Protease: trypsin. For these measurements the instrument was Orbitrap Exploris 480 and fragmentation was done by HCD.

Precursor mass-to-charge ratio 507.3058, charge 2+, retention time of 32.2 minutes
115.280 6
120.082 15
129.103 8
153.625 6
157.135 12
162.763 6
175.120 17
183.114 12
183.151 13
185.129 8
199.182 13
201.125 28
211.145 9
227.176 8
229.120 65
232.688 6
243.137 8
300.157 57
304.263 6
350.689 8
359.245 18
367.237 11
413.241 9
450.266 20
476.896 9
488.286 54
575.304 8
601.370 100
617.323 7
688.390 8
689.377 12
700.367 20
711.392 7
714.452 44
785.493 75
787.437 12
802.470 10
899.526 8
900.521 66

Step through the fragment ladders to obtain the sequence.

The precursor is at m/z 507.3058, its charge is 2+, and its neutral mass is 1012.597 Da.

y series, reading in from the C-terminus, initial value water plus a proton (19.018):
y1 175.120: +156.102 = R
y3 359.245: +184.125 = a gap that fits A + L/I (order open)
y4 488.286: +129.041 = E
y5 601.370: +113.084 = L/I
y6 714.452: +113.082 = L/I
y7 785.493: +71.041 = A
y8 900.521: +115.028 = D
Difference between MH+ and the last y ion: 113.08 = L/I

b ladder (N-terminus first), start = proton (1.007):
b2 229.120: +228.113 = a gap that fits D + L/I, or E + V, or M + P (order open)
b3 300.157: +71.037 = A
b4 413.241: +113.084 = L/I

These singly charged ions give only part of the sequence: LDALLE[184.125]R. I and L are not distinguished.

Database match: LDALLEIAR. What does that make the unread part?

IA weighs 184.121, for the gap of 184.125.
Its calculated mass is 1012.592 Da, and the precursor gives 1012.597.

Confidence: high
Matched peaks: 175.120 = y_1+, 359.245 = y_3+, 488.286 = y_4+, 601.370 = y_5+, 714.452 = y_6+, 785.493 = y_7+, 900.521 = y_8+, 229.120 = b_2+, 300.157 = b_3+, 413.241 = b_4+, 201.125 = a_2+, 157.135 = int(AL-CO), 185.129 = int(AL), 199.182 = int(LL-CO), 227.176 = int(LL), 243.137 = int(LE)